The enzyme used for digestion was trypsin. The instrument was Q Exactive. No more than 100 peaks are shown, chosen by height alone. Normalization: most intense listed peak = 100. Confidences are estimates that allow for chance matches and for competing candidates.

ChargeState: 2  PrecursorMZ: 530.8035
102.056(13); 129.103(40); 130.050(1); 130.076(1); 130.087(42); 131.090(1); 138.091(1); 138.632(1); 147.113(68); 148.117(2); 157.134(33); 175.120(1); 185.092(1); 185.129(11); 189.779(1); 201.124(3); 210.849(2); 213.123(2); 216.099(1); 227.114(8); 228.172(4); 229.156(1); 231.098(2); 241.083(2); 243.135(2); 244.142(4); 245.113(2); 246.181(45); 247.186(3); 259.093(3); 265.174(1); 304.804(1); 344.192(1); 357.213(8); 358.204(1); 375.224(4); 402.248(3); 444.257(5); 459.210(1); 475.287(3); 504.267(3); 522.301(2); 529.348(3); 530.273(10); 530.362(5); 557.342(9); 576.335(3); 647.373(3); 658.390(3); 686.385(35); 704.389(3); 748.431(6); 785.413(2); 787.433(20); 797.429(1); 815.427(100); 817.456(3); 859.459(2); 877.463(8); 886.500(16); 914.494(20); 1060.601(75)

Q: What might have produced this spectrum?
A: SRISIEEVK
Conf.: 0.99

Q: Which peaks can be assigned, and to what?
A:
102.056 imm E
129.103 y1-H2O
130.087 y1-NH3
131.090 y1-NH3 iso1
147.113 y1
148.117 y1 iso1
201.124 internal-IS
227.114 b2-NH3
228.172 y2-H2O
229.156 y2-NH3
231.098 internal-EE-CO
241.083 internal-EE-H2O
243.135 internal-IE
244.142 b2
246.181 y2
247.186 y2 iso1
259.093 internal-EE
357.213 y3-H2O
375.224 y3
444.257 b4
459.210 internal-SIEE
504.267 y4
529.348 a5
557.342 b5
658.390 a6
686.385 b6
704.389 y6
787.433 a7
815.427 b7
886.500 a8
914.494 b8
1060.601 precursor

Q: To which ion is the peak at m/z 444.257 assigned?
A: The peak at m/z 444.257 is assigned to b4, which represents the first 4 residues (SRIS), charge 1+.

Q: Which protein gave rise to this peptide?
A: Glutamyl-tRNA(Gln) amidotransferase subunit C (gatC, O06492), residues 2 to 10.

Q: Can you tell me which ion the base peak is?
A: The ion b7 accounts for m/z 815.427: the first 7 residues (SRISIEE), charge 1+.